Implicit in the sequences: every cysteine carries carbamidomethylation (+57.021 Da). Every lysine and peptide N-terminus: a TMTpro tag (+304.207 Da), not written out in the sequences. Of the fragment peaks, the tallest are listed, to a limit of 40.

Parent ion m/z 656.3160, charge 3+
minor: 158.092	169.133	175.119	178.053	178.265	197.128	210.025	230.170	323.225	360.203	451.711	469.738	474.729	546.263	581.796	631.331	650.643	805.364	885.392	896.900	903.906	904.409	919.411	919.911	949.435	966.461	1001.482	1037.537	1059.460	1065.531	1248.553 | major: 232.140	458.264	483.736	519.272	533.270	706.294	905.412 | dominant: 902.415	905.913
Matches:
* REECSVPVCGQEGR	firm
Molecular formula: C72[13C]7H132N24[15N]2O28S2; Mass error: -3.0 ppm; Cleavages seen: 8 of 13; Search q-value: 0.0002; Source protein: Prothrombin (F2, P19221); Location: 179-192; Taxon: Mus musculus; Observed mass: 1965.926 Da; Residues the ladder does not order: R1-E3, C4-S5, G10-E12
Fragment assignments: 158.092 [y1-NH3]; 169.133 [int. VP-CO]; 175.119 [y1]; 197.128 [int. VP]; 232.140 [y2]; 360.203 [b3 2+]; 451.711 [y8 2+]; 474.729 [b5-H2O 2+]; 483.736 [b5 2+]; 533.270 [b6 2+]; 546.263 [y5]; 581.796 [b7 2+]; 631.331 [b8 2+]; 650.643 [precursor-NH3 3+]; 706.294 [y6]; 805.364 [y7]; 885.392 [y8-NH3]; 902.415 [y8]; 949.435 [b5-NH3]; 966.461 [b5]; 1001.482 [y9]; 1037.537 [a6]; 1065.531 [b6]; 1248.553 [y11]

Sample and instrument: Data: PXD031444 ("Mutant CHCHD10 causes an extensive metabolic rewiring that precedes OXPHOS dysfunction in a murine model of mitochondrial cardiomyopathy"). The material is from Mus musculus. Conditions of this sample: material: heart. Digestion protease: trypsin. Instrument = Orbitrap Fusion Lumos; fragmentation = HCD.